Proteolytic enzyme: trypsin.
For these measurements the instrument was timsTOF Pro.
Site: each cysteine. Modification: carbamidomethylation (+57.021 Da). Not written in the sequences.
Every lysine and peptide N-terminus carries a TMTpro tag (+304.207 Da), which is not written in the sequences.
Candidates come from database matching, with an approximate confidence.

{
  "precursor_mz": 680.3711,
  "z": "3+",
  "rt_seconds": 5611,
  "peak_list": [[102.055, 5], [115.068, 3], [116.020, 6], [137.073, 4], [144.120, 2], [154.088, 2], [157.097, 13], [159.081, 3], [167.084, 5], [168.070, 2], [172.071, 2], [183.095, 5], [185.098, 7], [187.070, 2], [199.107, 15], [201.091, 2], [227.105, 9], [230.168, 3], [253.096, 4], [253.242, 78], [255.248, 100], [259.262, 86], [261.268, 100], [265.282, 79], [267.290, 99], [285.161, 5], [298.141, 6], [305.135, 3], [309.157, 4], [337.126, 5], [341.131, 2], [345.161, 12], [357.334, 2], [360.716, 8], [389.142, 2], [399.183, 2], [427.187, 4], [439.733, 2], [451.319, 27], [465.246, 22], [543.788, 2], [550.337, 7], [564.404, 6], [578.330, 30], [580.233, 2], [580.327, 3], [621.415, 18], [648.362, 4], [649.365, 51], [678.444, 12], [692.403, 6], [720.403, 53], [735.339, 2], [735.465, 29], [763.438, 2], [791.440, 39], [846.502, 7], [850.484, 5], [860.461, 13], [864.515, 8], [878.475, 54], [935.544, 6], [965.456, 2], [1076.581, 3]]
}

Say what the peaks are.
- 102.055: imm. E
- 172.071: int GGG
- 298.141: int PEA
- 451.319: y1
- 465.246: b1
- 550.337: a2
- 564.404: y2
- 578.330: b2
- 621.415: y3
- 649.365: b3
- 678.444: y4
- 692.403: a4
- 720.403: b4
- 735.465: y5
- 791.440: b5
- 846.502: y6-H2O
- 860.461: b6-H2O
- 864.515: y6
- 878.475: b6
- 935.544: y7

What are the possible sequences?
CLAAASPEAEGGGLK
Certainty: high, 99%

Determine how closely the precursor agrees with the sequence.
The computed m/z is 680.3744; the error is therefore -4.9 ppm.

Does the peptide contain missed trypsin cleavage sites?
No missed cleavages.

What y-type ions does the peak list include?
y1, y2, y3, y4, y5, y6 and y7.

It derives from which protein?
RNA-binding protein 28 (Rbm28, A0A3L7IIC6), residues 413 to 427; number of other genes with the same peptide: 1.